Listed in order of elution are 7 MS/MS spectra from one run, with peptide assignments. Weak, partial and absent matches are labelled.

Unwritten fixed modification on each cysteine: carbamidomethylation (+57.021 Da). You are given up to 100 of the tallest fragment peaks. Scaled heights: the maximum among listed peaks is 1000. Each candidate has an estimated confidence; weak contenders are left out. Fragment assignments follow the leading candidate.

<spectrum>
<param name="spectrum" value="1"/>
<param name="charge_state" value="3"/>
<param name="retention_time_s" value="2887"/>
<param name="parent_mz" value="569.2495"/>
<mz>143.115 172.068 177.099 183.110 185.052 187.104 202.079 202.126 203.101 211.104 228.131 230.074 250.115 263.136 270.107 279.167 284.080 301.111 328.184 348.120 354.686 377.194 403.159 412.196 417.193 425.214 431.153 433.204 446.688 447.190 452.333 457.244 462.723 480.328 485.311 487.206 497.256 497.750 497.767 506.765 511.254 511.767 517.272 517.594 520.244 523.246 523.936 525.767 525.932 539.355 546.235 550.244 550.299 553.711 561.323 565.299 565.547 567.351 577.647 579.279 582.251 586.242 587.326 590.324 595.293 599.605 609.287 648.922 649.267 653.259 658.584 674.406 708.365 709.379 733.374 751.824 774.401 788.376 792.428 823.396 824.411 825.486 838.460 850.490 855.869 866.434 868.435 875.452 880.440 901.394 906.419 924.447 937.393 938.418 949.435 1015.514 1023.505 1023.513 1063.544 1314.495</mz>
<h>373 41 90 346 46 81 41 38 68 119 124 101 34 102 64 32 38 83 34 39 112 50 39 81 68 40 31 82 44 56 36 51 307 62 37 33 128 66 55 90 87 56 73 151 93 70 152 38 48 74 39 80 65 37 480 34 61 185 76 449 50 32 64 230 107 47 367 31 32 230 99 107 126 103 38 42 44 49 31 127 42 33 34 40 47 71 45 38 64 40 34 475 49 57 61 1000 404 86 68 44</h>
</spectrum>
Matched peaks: no ion series assigned
ID: unidentified

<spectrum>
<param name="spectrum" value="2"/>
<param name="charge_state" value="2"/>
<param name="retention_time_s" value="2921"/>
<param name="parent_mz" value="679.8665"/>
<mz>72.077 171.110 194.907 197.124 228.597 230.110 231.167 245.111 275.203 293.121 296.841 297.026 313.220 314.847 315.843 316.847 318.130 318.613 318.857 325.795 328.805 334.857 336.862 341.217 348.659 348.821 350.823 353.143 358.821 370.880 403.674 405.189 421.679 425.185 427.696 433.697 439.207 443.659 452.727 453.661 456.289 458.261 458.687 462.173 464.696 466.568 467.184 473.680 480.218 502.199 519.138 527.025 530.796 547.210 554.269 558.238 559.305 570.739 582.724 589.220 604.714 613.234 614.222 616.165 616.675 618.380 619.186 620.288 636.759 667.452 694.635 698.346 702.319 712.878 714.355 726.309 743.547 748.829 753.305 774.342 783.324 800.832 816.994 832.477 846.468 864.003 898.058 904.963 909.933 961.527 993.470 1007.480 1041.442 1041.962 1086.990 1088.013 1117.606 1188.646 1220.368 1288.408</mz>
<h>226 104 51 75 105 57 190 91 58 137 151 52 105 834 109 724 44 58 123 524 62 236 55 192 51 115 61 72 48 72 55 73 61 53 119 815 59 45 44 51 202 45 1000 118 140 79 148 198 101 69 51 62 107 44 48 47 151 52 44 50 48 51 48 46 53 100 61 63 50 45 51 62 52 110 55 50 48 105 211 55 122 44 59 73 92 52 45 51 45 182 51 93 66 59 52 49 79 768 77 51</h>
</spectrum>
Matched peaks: no ion series assigned
ID: no peptide assigned

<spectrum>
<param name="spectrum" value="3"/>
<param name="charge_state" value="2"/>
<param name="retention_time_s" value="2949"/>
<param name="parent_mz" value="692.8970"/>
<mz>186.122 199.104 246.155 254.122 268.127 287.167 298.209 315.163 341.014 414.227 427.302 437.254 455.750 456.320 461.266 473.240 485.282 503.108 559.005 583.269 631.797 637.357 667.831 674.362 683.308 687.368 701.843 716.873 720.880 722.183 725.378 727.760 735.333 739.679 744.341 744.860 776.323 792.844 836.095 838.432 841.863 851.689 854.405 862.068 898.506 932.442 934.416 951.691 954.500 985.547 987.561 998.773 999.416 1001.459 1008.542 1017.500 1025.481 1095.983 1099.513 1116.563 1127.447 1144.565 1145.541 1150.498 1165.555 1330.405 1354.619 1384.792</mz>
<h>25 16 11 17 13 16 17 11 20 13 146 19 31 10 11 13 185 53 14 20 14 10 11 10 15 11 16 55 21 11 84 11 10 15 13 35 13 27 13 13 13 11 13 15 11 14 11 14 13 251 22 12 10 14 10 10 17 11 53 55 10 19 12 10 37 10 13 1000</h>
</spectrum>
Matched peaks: no ion series assigned
ID: not identified

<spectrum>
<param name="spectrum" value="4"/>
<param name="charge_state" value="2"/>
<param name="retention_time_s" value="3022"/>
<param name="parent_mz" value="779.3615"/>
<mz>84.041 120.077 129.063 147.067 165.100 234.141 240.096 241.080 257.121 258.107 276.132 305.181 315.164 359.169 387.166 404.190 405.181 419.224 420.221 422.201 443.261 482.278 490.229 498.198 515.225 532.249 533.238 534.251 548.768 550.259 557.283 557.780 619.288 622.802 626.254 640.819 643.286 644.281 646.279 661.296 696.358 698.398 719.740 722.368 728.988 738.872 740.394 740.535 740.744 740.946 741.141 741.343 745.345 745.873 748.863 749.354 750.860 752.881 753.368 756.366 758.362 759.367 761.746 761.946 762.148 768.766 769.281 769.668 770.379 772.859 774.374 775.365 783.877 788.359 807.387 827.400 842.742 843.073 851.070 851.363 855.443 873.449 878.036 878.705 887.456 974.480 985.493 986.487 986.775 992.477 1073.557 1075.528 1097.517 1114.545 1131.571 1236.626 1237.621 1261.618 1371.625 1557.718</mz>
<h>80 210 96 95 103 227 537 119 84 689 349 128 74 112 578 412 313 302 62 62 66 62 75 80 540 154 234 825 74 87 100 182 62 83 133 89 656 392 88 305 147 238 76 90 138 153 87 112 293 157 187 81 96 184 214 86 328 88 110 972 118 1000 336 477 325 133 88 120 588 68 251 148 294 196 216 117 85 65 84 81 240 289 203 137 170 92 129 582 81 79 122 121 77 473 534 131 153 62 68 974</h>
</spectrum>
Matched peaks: no ion series assigned
ID: no confident match

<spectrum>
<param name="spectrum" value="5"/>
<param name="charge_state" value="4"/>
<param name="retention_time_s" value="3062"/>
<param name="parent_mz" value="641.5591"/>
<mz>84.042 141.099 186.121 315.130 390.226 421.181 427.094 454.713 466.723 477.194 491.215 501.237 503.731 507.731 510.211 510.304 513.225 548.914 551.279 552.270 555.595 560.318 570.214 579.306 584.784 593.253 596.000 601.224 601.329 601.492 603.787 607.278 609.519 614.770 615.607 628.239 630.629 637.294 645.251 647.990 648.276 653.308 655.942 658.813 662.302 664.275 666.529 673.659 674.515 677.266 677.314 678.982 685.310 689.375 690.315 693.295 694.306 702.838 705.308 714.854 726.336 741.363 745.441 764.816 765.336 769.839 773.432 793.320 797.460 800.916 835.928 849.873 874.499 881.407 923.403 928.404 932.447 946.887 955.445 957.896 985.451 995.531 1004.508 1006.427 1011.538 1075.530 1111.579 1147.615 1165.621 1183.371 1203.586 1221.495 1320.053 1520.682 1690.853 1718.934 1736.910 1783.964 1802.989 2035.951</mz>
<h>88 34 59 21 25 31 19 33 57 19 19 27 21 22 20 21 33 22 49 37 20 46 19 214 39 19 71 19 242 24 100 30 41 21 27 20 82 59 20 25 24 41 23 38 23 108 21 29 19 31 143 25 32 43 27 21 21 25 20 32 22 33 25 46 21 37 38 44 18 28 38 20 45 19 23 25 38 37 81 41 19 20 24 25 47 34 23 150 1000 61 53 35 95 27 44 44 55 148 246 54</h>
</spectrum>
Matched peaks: no ion series assigned
ID: no peptide assigned

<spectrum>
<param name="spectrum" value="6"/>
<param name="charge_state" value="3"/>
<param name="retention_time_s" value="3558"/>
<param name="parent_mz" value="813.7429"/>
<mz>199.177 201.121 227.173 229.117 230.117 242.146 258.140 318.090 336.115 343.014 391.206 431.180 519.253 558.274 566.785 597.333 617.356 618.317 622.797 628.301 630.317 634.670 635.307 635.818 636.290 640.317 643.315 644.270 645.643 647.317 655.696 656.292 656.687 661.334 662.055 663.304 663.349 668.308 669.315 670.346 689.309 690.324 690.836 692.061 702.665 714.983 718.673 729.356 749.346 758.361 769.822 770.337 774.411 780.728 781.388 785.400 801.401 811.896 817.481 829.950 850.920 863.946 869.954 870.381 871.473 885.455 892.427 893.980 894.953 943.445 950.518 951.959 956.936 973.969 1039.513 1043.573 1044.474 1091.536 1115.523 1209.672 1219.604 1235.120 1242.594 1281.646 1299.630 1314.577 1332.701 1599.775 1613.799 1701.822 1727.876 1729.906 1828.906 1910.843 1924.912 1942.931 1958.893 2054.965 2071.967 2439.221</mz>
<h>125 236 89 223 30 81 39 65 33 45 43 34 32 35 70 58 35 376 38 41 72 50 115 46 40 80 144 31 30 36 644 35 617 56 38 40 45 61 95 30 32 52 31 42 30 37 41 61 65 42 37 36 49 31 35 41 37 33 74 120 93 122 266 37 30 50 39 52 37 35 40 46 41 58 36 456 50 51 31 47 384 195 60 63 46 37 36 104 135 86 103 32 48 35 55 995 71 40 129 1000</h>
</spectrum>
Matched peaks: no ion series assigned
ID: no peptide assigned

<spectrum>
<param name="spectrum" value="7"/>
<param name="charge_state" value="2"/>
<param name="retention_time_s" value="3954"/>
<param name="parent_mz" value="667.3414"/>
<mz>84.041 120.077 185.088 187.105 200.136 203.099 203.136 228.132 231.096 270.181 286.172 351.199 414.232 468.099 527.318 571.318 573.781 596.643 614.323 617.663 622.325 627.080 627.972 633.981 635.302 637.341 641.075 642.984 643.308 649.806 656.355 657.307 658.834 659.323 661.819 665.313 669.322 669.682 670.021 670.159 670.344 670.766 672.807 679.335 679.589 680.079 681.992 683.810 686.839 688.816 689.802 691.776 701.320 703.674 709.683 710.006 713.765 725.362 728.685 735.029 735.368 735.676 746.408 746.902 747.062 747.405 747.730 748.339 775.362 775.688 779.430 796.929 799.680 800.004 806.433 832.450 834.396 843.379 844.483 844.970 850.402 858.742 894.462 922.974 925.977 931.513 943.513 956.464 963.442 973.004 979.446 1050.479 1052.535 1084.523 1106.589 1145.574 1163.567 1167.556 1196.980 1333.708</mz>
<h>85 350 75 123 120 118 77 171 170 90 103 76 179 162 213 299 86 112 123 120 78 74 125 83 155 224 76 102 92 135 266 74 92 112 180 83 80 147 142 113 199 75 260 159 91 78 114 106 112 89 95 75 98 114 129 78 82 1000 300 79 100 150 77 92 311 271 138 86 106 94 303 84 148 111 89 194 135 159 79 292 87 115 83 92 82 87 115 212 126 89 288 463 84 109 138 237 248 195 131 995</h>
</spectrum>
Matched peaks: no ion series assigned
ID: no peptide assigned

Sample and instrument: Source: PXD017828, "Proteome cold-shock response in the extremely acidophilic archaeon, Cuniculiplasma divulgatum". Material from Cuniculiplasma divulgatum was analysed. Sample details: strain: S5 (JCM 30642T); material: cells; medium: modified DSMZ medium 88. For digestion, trypsin was used.